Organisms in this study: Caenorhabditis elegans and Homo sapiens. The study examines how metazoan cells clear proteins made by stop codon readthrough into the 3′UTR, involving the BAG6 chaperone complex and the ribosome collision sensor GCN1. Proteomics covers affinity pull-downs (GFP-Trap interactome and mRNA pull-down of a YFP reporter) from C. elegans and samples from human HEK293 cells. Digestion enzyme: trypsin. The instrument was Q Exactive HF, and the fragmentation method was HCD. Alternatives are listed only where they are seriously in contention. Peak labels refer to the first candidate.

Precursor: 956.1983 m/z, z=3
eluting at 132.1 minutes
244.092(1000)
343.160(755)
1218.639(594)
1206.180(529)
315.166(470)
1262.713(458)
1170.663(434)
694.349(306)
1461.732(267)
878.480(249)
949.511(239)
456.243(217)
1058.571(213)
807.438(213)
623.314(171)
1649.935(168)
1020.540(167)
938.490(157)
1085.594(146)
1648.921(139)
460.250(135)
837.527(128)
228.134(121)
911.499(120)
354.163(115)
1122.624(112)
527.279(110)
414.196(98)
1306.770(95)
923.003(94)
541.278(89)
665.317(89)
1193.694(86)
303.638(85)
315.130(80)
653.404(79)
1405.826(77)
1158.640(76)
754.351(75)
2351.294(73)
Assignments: 228.134 [internal LN], 244.092 [b3], 315.166 [a4], 343.160 [b4], 456.243 [b5], 460.250 [y4], 527.279 [b6], 623.314 [y5], 694.349 [y6], 807.438 [y7], 878.480 [y8], 949.511 [y9], 1020.540 [y10], 1085.594 [y20^2+], 1122.624 [b23^2+], 1170.663 [y22^2+], 1206.180 [y23^2+], 1218.639 [y12], 1262.713 [y24^2+], 1405.826 [b14], 1461.732 [y14], 1648.921 [b16], 1649.935 [b16 iso1]
Best candidate: DAGVIAGLNVLRIINEPTAAAIAYGLDR - 99%
Mods: none; Bonds covered: 14 of 27; Source protein: Heat shock 70 kDa protein 1A (HSPA1A, P0DMV8); Taxon: Homo sapiens